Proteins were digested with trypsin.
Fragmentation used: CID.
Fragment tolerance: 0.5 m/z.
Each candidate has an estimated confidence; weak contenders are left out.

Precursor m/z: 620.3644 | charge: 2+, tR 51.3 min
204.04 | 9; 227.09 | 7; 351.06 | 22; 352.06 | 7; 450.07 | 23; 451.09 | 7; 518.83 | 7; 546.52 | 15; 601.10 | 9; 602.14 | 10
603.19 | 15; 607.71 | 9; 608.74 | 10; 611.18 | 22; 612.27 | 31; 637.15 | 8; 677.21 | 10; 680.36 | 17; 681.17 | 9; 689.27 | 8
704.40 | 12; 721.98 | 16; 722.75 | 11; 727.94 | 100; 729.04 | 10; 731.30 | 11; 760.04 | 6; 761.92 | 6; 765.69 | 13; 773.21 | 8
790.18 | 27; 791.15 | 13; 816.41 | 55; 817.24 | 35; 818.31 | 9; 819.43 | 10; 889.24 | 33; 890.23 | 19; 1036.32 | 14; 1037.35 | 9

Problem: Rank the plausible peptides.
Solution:
  [-17.0265]-QAQRPLIVFGK [confident]

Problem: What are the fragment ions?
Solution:
889.24 b8
612.27 precursor-NH3 2+
790.18 b7
450.07 y4 or b4-NH3
351.06 y3
611.18 precursor-H2O 2+
890.23 b8 iso1
1036.32 b9
791.15 b7 iso1
677.21 b6
1037.35 b9 iso1
204.04 y2
773.21 y7 or b7-NH3
352.06 y3 iso1
518.83 b9 2+

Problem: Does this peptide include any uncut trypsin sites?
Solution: There are none.